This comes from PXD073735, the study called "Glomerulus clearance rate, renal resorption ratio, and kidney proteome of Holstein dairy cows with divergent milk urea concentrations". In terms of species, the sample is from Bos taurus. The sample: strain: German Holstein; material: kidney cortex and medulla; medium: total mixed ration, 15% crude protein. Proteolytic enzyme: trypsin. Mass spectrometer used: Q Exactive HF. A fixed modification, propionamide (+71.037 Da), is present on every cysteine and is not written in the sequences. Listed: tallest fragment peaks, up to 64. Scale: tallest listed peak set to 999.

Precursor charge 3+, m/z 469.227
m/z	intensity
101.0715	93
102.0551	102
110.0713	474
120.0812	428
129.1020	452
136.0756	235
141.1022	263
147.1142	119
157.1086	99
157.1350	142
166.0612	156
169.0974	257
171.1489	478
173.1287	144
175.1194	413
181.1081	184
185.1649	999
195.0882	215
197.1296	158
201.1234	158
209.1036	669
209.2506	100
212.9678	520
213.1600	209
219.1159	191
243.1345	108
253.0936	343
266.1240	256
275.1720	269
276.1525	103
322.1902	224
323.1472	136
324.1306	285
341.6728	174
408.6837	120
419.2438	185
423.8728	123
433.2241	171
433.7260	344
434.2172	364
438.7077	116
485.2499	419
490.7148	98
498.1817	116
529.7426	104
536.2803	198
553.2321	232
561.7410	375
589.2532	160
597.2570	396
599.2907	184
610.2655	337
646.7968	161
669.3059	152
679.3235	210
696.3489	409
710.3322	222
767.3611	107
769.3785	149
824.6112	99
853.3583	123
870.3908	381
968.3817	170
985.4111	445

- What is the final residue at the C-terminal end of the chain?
  Arginine [R].

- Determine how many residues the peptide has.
  11 amino acid residues.

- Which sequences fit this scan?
  LVAHDCPNYFR - 0.99

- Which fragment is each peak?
  175.1194 -> y1+, 322.1902 -> y2+, 485.2499 -> y3+, 599.2907 -> y4+, 696.3489 -> y5+, 870.3908 -> y6+, 985.4111 -> y7+, 561.7410 -> y8++, 597.2570 -> y9++, 646.7968 -> y10++, 213.1600 -> b2+, 536.2803 -> b5+, 710.3322 -> b6+, 157.1086 -> y1-H2O+, 679.3235 -> y5-NH3+, 853.3583 -> y6-NH3+, 968.3817 -> y7-NH3+, 553.2321 -> y8-NH3++, 185.1649 -> a2+, 181.1081 -> int. AH-CO, 209.1036 -> int. AH, 253.0936 -> int. HD, 324.1306 -> int. AHD, 110.0713 -> immonium H, 120.0812 -> immonium F, 136.0756 -> immonium Y

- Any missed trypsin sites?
  Count: 0.